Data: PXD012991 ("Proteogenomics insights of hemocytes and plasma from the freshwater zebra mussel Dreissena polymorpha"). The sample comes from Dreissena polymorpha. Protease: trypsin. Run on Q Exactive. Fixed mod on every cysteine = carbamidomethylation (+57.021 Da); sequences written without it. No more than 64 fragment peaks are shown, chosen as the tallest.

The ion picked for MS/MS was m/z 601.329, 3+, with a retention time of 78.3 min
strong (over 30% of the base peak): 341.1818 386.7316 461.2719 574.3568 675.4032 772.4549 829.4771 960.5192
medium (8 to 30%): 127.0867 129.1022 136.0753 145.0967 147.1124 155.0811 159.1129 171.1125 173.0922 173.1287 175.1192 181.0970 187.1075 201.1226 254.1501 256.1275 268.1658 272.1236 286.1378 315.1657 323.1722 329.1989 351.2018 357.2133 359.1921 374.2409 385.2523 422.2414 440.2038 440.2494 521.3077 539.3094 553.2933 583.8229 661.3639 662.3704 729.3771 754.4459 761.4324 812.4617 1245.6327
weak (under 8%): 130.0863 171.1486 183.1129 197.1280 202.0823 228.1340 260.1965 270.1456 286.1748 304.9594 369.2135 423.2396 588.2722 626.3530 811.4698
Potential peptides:
* ATVSVVGDIMGPTLSNLK	0.99
Explained intensity: 75%; Backbone bonds with an ion: 12 of 17; Neutral mass: 1800.965 Da
Fragment assignments:
m/z 129.1022: y1-18
m/z 130.0863: y1-17
m/z 145.0967: a2
m/z 147.1124: y1
m/z 155.0811: b2-18
m/z 159.1129: internal-VS-28
m/z 173.0922: b2
m/z 173.1287: internal-TV-28
m/z 183.1129: internal-TV-18
m/z 187.1075: internal-VS
m/z 201.1226: internal-TV
m/z 202.0823: internal-SN
m/z 228.1340: internal-NL
m/z 254.1501: b3-18
m/z 256.1275: internal-GPT
m/z 260.1965: y2
m/z 268.1658: internal-VSV-18
m/z 272.1236: internal-VGD
m/z 286.1378: internal-GDI
m/z 286.1748: internal-VSV
m/z 315.1657: internal-LSN
m/z 329.1989: y6-18^2
m/z 341.1818: b4-18
m/z 357.2133: y3-17
m/z 359.1921: b4
m/z 369.2135: internal-GPTL
m/z 374.2409: y3
m/z 386.7316: y7^2
m/z 440.2494: b5-18
m/z 461.2719: y4
m/z 574.3568: y5
m/z 626.3530: internal-PTLSNL
m/z 675.4032: y6
m/z 729.3771: b8
m/z 754.4459: y7-18
m/z 772.4549: y7
m/z 811.4698: y8-18
m/z 829.4771: y8
m/z 960.5192: y9